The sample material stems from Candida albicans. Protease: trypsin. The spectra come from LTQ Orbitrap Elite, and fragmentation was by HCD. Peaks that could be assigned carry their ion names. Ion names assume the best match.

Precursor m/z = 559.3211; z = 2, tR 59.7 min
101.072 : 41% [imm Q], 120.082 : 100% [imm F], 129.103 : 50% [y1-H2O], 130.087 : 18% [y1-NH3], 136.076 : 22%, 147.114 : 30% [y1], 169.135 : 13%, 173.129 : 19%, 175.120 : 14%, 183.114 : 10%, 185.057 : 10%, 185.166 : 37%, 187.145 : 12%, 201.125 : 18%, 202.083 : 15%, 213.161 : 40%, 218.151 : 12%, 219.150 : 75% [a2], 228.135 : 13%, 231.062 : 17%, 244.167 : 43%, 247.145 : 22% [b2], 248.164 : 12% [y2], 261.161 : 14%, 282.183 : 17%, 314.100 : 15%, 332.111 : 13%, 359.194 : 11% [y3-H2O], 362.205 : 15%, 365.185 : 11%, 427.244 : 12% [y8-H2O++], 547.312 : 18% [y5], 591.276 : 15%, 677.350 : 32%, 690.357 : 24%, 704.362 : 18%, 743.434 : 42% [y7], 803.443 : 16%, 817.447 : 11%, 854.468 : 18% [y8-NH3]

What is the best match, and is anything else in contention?
FVQPVGLETK
How sure: 99%

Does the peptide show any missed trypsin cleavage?
The peptide contains none.

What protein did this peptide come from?
Uncharacterized protein (CAALFM_C105660CA, A0A1D8PDK7), residues 57 to 66.